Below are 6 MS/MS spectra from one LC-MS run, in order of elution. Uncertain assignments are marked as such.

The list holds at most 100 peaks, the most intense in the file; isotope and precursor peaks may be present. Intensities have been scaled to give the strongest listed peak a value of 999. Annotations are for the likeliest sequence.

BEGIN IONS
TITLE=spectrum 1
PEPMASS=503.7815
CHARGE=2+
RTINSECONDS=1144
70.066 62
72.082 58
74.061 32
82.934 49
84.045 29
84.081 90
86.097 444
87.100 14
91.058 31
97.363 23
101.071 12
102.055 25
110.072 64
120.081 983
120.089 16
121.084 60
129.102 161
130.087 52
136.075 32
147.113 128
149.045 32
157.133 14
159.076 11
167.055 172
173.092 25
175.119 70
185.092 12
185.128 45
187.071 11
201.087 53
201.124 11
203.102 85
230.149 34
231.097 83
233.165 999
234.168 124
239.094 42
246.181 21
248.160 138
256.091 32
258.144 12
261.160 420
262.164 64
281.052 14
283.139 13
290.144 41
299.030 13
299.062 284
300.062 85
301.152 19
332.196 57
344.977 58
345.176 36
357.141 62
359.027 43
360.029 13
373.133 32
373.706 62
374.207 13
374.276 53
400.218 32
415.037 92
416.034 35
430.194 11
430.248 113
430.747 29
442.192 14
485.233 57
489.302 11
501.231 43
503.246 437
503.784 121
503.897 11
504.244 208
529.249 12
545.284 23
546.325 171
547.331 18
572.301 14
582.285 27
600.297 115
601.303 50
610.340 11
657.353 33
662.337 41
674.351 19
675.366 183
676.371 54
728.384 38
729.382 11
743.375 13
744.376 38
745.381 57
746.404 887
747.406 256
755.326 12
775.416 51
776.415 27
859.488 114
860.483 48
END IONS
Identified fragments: nothing assigned
Peptide: unidentified

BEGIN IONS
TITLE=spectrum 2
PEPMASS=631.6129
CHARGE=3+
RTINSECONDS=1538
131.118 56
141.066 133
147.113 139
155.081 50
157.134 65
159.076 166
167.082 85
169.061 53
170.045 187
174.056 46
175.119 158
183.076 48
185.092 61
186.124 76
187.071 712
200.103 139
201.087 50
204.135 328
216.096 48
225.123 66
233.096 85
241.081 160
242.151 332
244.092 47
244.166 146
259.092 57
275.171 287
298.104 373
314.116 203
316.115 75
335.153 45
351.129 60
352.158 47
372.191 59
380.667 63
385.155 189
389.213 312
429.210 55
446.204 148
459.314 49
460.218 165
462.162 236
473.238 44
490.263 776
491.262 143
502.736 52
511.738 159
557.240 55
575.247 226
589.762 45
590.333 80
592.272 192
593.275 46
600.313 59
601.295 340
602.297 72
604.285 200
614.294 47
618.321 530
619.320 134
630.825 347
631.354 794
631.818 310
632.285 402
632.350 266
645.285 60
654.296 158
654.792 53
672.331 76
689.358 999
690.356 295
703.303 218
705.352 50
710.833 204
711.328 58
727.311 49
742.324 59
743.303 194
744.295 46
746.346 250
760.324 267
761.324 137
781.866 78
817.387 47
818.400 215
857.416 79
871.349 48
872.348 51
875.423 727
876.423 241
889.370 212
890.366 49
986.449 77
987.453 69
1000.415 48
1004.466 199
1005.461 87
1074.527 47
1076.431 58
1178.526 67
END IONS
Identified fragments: nothing assigned
Peptide: no confident match

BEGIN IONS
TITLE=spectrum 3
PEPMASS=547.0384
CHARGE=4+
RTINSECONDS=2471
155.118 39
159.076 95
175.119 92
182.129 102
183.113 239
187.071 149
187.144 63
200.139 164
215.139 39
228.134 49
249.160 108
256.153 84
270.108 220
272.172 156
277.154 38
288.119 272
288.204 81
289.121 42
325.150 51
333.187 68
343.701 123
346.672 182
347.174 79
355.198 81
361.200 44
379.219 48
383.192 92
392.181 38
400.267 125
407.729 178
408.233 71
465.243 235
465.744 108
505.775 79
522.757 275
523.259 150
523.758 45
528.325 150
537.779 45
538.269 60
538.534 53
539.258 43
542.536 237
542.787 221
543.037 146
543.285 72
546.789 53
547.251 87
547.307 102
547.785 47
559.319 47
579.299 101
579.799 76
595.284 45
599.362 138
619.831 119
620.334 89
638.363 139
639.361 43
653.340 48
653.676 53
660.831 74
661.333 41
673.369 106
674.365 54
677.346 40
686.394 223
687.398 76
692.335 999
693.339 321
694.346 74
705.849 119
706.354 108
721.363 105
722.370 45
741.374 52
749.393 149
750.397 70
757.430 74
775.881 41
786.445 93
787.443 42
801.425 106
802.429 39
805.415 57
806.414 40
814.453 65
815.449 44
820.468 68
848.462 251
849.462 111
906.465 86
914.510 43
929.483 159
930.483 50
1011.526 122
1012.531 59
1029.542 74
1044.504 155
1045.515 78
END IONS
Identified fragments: nothing assigned
Peptide: unassigned

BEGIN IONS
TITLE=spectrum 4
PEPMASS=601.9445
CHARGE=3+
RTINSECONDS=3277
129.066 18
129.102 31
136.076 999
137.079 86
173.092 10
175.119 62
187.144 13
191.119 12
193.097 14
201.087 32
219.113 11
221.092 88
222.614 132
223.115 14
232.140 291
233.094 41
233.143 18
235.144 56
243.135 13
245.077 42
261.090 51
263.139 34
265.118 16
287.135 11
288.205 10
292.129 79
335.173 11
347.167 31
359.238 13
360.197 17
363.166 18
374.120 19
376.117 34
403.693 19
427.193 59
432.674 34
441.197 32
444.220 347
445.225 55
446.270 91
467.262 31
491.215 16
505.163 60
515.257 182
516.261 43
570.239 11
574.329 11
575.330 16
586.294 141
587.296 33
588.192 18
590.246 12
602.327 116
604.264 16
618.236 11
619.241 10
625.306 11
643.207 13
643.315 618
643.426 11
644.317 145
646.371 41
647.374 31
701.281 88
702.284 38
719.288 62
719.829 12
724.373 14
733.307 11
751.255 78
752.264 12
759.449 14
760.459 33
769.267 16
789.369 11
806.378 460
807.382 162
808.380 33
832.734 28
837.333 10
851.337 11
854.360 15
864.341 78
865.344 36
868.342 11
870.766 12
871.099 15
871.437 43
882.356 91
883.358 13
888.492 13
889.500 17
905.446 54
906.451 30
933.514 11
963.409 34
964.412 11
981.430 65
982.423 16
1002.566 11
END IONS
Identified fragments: nothing assigned
Peptide: not identified

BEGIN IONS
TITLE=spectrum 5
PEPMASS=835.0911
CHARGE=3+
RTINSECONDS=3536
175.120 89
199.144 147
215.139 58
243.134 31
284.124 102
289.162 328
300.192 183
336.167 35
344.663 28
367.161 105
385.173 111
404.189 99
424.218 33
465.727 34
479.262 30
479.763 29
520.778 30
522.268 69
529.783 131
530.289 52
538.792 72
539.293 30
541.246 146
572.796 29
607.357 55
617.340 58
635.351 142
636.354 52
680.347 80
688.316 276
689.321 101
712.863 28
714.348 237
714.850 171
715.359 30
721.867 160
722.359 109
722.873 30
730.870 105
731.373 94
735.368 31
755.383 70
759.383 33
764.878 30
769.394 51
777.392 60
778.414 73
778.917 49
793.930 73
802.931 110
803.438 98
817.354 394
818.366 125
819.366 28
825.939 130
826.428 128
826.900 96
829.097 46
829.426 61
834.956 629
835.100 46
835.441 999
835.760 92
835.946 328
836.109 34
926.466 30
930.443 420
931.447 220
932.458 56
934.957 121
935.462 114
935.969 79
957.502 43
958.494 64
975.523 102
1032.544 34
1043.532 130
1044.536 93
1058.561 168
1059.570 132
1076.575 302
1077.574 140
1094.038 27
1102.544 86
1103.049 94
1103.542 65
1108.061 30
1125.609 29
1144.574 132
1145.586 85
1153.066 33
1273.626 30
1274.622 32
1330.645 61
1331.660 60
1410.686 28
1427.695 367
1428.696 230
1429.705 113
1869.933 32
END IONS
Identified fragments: nothing assigned
Peptide: none found

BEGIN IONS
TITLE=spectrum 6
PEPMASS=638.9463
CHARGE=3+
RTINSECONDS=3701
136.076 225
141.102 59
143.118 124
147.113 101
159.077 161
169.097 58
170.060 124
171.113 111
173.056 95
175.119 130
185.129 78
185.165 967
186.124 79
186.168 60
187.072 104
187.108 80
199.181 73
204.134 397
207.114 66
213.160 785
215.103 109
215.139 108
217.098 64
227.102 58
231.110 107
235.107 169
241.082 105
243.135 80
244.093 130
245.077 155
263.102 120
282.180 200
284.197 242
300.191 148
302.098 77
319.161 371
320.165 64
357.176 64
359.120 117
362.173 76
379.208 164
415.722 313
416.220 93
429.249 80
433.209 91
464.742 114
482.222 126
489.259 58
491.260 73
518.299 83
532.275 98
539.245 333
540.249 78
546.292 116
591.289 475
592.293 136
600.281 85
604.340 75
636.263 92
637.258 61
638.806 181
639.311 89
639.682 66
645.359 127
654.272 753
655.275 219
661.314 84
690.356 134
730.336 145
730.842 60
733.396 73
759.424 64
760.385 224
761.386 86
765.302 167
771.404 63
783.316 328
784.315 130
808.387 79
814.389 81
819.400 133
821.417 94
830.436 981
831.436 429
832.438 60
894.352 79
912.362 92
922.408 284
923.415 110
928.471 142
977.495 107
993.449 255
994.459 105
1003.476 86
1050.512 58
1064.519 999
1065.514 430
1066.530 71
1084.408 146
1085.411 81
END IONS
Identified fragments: nothing assigned
Peptide: no peptide assigned
A peptide near this m/z would explain some peaks: IGLNFVDAGDEEDGYDGK/3 at m/z 638.62, with 147.113 -> y1, 171.113 -> b2, 204.134 -> y2, 284.197 -> b3, 319.161 -> y3, 482.222 -> y4, 539.245 -> y5, 654.272 -> y6, 783.316 -> y7, 830.436 -> b8, 912.362 -> y8, 1084.408 -> y10

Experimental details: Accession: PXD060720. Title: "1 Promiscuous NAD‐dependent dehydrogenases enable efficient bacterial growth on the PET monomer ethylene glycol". The sample material stems from Paracoccus denitrificans SD1. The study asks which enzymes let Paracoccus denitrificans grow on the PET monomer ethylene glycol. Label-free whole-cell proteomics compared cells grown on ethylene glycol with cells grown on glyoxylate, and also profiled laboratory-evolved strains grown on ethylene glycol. Sample conditions: material: cells. The protease used was trypsin. Spectra from Orbitrap Exploris 480, fragmentation method HCD.